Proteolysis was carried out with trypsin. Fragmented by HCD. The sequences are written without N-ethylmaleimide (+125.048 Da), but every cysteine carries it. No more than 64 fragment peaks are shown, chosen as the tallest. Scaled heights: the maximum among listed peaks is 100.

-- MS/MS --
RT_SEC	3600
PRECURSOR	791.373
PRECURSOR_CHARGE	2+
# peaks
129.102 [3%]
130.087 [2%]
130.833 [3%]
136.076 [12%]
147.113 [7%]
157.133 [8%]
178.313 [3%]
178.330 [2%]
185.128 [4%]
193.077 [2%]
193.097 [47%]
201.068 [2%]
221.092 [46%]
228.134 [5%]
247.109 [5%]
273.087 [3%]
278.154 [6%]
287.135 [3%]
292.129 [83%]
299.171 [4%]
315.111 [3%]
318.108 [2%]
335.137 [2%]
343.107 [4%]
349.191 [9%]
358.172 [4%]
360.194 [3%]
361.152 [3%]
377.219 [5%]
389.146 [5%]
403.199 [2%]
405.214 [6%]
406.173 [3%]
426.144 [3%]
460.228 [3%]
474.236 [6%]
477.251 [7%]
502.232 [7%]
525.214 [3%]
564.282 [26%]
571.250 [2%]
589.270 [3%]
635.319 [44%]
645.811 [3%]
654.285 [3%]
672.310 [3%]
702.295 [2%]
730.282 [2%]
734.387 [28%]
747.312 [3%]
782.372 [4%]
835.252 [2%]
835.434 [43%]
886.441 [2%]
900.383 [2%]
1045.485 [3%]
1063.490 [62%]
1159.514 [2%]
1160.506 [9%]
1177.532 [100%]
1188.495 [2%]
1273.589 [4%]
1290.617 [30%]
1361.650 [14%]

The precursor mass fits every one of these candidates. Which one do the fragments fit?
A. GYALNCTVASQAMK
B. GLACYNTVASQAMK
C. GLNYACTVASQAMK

A, i.e. GYALNCTVASQAMK.

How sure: 99%
Assigned peaks: y_1-H2O at 129.102; y_1-NH3 at 130.087; imm. Y at 136.076; y_1 at 147.113; int AL-CO at 157.133; int AL at 185.128; a_2 at 193.097; b_2 at 221.092; int LN at 228.134; y_2 at 278.154; int ASQ at 287.135; b_3 at 292.129; int ALN at 299.171; int NC-CO at 315.111; int NC at 343.107; y_3 at 349.191; int ASQA at 358.172; a_4 at 377.219; b_4 at 405.214; y_4 at 477.251; b_5-NH3 at 502.232; y_5 at 564.282; y_10^2+ at 589.270; y_6 at 635.319; y_11^2+ at 645.811; b_6-NH3 at 730.282; y_7 at 734.387; b_6 at 747.312; p-H2O^2+ at 782.372; y_8 at 835.434; y_9-H2O at 1045.485; y_9 at 1063.490; y_10-H2O at 1159.514; y_10-NH3 at 1160.506; y_10 at 1177.532; y_11-NH3 at 1273.589; y_11 at 1290.617; y_12 at 1361.650